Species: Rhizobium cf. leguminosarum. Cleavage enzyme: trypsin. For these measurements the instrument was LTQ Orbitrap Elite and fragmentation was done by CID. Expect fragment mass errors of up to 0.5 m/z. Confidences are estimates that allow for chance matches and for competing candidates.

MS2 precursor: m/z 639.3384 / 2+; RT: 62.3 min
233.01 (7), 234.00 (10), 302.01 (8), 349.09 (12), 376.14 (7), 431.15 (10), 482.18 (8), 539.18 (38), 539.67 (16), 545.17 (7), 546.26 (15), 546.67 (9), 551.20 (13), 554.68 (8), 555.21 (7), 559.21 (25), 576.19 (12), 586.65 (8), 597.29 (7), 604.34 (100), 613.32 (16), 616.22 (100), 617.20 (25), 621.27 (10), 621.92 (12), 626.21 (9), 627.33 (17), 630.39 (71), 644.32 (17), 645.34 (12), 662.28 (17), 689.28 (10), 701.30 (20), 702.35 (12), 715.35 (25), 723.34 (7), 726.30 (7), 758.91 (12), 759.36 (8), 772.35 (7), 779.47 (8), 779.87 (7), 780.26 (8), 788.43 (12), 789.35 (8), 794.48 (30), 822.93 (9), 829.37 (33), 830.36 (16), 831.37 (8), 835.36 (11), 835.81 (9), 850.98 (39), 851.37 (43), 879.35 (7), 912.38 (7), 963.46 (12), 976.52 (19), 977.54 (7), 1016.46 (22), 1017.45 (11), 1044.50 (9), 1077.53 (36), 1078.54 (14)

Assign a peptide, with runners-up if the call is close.
SITFNVGPIDSK (high)

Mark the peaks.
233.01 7 ?
234.00 10 y2
302.01 8 b3
349.09 12 y3
376.14 7 ?
431.15 10 b4-H2O
482.18 8 ?
539.18 38 y10^2
539.67 16 ?
545.17 7 b5-H2O
546.26 15 b5-NH3
546.67 9 ?
551.20 13 ?
554.68 8 ?
555.21 7 ?
559.21 25 y5
576.19 12 ?
586.65 8 ?
597.29 7 ?
604.34 100 ?
613.32 16 ?
616.22 100 y6
617.20 25 y6+i
621.27 10 ?
621.92 12 ?
626.21 9 ?
627.33 17 ?
630.39 71 precursor-H2O^2
644.32 17 b6-H2O
645.34 12 ?
662.28 17 b6
689.28 10 ?
701.30 20 b7-H2O
702.35 12 b7-H2O+i
715.35 25 y7
723.34 7 ?
726.30 7 ?
758.91 12 ?
759.36 8 ?
772.35 7 ?
779.47 8 ?
779.87 7 ?
780.26 8 ?
788.43 12 ?
789.35 8 ?
794.48 30 ?
822.93 9 ?
829.37 33 y8
830.36 16 y8+i
831.37 8 ?
835.36 11 ?
835.81 9 ?
850.98 39 ?
851.37 43 ?
879.35 7 ?
912.38 7 b9-NH3
963.46 12 ?
976.52 19 y9
977.54 7 y9+i
1016.46 22 a10
1017.45 11 ?
1044.50 9 b10
1077.53 36 y10
1078.54 14 y10+i

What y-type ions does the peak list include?
y2, y3, y5, y6, y7, y8, y9 and y10.

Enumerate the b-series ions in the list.
b3, b6 and b10.

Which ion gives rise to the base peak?
Peak m/z 616.22 -> y6: the last 6 residues (GPIDSK), charge 1+.

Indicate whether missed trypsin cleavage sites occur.
None present.